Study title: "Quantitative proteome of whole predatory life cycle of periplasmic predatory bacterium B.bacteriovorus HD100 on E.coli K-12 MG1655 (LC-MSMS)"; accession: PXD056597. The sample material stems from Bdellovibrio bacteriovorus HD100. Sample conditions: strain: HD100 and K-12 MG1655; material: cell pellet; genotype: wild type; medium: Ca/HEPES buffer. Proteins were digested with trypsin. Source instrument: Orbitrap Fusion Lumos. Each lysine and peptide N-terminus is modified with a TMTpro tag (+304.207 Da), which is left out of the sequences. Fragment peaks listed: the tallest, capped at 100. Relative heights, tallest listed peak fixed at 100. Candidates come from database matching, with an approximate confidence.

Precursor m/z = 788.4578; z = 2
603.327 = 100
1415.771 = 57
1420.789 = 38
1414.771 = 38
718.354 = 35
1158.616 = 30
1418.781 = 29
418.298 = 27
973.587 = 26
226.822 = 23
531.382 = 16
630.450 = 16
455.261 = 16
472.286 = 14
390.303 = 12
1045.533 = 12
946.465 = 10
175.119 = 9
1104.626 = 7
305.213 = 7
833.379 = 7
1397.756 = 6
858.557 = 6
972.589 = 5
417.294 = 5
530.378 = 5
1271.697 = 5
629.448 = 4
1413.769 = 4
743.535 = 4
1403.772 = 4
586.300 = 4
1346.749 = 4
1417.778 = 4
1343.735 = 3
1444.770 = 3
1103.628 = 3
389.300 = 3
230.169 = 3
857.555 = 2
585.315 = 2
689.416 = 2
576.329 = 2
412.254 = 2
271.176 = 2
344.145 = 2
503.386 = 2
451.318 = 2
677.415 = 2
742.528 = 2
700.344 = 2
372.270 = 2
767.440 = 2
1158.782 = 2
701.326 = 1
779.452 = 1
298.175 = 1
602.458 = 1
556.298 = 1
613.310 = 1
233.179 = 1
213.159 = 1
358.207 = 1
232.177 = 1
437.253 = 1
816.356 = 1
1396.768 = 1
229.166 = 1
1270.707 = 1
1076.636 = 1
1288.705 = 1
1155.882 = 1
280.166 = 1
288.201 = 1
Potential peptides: {"ILVIDDMPSIR": "near certain, 99%"}
Modifications: only the fixed ones
Molecular formula: C64[13C]7H123N15[15N]2O20S
Bond coverage: 9 of 10
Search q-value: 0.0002
Measured neutral mass: 1574.901 Da
Order taken from the database: P8-S9
Identified fragments: 175.119 [y1], 288.201 [y2], 472.286 [y4], 603.327 [y5], 718.354 [y6], 833.379 [y7], 946.465 [y8], 1045.533 [y9], 1158.616 [y10], 418.298 [b1], 531.382 [b2], 630.450 [b3], 743.535 [b4], 858.557 [b5], 973.587 [b6], 1104.626 [b7], 1288.705 [b9], 271.176 [y2-17], 358.207 [y3-17], 455.261 [y4-17], 585.315 [y5-18], 586.300 [y5-17], 700.344 [y6-18], 701.326 [y6-17], 816.356 [y7-17], 1270.707 [b9-18], 390.303 [a1], 503.386 [a2], 602.458 [a3], 1076.636 [a7], 779.452 [precursor-18^2+], 213.159 [int(LV)], 280.166 [int(PSI-18)], 298.175 [int(PSI)], 344.145 [int(IDD)], 305.213 [whole tag]